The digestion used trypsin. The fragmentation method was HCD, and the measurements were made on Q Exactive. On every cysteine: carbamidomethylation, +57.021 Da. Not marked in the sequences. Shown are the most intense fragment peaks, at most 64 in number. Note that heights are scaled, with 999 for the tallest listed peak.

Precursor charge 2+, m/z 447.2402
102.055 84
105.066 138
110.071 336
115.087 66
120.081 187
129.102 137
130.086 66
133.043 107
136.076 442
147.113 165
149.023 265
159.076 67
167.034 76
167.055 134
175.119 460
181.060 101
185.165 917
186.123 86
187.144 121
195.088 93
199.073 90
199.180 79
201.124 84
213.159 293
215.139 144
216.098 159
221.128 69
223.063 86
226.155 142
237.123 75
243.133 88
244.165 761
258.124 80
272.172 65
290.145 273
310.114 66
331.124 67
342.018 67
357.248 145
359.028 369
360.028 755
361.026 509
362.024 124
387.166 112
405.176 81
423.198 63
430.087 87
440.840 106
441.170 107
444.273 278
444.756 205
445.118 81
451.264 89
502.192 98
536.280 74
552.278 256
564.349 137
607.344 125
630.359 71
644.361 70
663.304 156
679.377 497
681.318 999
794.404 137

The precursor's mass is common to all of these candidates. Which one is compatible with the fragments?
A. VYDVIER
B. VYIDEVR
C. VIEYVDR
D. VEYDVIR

(C)
Matching b and y ions: 2 for A, 2 for B, 6 for C and 2 for D.

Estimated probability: 98%
Labelled peaks:
  175.12 y_1
  290.15 y_2
  552.28 y_4
  681.32 y_5
  794.40 y_6
  213.16 b_2
  663.30 y_5-H2O
  185.17 a_2
  102.06 Imm-E
  136.08 Imm-Y